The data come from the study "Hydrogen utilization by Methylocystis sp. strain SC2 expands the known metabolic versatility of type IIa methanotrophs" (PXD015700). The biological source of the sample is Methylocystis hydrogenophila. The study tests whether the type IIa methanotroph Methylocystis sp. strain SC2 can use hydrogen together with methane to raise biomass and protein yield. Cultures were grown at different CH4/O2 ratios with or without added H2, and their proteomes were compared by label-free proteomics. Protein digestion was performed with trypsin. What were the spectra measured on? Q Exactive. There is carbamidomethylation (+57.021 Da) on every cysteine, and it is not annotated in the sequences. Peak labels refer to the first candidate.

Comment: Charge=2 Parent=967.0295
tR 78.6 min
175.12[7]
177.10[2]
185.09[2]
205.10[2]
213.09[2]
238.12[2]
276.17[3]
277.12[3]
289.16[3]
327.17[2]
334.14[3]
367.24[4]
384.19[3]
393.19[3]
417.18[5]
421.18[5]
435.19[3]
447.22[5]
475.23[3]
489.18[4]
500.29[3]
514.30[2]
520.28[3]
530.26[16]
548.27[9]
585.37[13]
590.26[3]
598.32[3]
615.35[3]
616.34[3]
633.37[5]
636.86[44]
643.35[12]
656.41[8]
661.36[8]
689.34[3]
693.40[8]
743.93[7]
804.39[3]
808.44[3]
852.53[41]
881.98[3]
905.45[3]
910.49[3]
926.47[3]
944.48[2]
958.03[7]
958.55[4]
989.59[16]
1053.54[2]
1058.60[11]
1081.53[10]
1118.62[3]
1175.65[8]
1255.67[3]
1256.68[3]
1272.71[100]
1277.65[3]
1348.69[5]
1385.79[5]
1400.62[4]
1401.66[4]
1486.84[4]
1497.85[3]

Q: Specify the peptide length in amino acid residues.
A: A total of 18 residues.

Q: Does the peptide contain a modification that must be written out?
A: No modification to report.

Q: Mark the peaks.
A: y1 = 175.12, int. GF-CO = 177.10, int. GF = 205.10, y2 = 276.17, int. FE = 277.12, int. GFE = 334.14, int. PGEH = 421.18, int. GFET = 435.19, b4 = 447.22, a5 = 520.28, b5-H2O = 530.26, b5 = 548.27, y5 = 585.37, y12++ = 636.86, b6-H2O = 643.35, y6 = 656.41, b6 = 661.36, y13++ = 693.40, y14++ = 743.93, y15++ = 808.44, y8 = 852.53, y16++ = 881.98, y17++ = 910.49, b9-H2O = 926.47, precursor-H2O++ = 958.03, y9 = 989.59, a10 = 1053.54, b10 = 1081.53, y10 = 1118.62, y11 = 1175.65, y12-NH3 = 1255.67, y12-NH3 isotope = 1256.68, y12 = 1272.71, b12 = 1277.65, b13 = 1348.69, y13 = 1385.79, y14 = 1486.84

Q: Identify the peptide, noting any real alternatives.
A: LGFETLPGEHPVAPLVTR, firm, 99%

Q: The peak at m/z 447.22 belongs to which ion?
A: m/z 447.22 = b4; the first 4 residues (LGFE), charge 1+.

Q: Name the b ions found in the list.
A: b4, b5, b6, b10, b12 and b13.